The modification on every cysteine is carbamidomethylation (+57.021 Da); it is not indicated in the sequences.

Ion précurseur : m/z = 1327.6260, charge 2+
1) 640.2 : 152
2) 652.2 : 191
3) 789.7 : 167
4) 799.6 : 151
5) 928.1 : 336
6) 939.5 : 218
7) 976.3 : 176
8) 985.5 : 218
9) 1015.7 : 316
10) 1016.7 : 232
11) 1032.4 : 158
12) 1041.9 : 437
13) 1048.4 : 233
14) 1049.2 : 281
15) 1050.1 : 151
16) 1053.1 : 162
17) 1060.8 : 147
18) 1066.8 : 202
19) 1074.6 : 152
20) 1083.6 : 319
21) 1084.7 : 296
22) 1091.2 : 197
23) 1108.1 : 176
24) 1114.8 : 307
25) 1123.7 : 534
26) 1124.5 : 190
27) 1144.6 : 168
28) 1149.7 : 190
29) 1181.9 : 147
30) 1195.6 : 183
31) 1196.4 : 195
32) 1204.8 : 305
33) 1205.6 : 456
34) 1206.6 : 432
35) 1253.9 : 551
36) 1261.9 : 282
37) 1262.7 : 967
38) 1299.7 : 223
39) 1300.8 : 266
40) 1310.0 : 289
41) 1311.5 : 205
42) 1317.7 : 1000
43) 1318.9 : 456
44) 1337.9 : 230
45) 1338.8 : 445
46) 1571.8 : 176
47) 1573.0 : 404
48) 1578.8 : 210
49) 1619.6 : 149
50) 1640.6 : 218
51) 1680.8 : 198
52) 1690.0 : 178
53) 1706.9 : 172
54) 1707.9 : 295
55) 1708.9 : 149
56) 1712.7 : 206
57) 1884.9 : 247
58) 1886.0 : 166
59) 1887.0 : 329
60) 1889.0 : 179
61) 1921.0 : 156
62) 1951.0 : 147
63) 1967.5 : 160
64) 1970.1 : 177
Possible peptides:
1) EDLAELQQRPHPYEFDLYYDI, probability 99%
Share of listed intensity explained: 19%; Backbone bonds with an ion: 7 of 20; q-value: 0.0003; Protein: Glutamine synthetase (H641_07422, U1F9V5); Organism: Cutibacterium granulosum; Measured neutral mass: 2653.237 Da; Order not shown by the fragments: E1-D2, L3-E5, L6-Q7, Q8-R9, P10-H11, P12-E14, F15-Y19, D20-I21
Ions assigned:
ion	m/z
b(7)	799.6
y(16)²⁺	1049.2
b(9)	1083.6
b(19)²⁺	1204.8
y(19)²⁺	1205.6
b(11)-H2O	1299.7
b(11)	1317.7
y(12)	1571.8
b(14)	1706.9
b(16)-H2O	1951.0

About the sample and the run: Taxon: Cutibacterium granulosum DSM 20700. The peptides come from proteins digested with trypsin. Recorded with CID fragmentation (instrument: Orbitrap Fusion Lumos). Fragment tolerance: 0.5 m/z.